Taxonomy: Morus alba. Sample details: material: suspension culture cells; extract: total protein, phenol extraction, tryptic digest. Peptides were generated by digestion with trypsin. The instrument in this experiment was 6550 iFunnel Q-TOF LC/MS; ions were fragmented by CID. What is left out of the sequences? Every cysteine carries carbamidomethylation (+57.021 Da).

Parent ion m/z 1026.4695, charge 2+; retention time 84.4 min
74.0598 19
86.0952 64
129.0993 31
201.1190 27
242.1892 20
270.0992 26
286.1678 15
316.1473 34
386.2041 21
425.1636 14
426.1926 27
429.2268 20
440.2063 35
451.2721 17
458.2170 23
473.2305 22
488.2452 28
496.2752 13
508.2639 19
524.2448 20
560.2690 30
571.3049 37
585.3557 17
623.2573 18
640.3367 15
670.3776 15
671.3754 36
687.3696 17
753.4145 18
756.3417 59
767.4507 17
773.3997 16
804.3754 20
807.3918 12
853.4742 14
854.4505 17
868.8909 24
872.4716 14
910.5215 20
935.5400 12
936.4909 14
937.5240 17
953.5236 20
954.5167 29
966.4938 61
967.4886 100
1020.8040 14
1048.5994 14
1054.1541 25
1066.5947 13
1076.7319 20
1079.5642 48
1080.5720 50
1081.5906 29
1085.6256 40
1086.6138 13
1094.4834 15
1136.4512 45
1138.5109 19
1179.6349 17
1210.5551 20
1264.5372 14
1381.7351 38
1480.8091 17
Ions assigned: 623.2573 = y5+, 1136.4512 = y9+, 1264.5372 = y10+, 868.8909 = y14++, 316.1473 = b3+, 429.2268 = b4+, 560.2690 = b5+, 129.0993 = y1-H2O+, 74.0598 = imm. T, 86.0952 = imm. L/I
Best hit: [+27.9949]-SSILMDIKPWDDETDMK
Probability correct: 25%
Competing matches: S[+27.9949]SILMDIKPWDDETDMK [5%]; SS[+27.9949]ILMDIKPWDDETDMK [5%]
The site of the modification is ambiguous.
Neutral mass: 2050.924 Da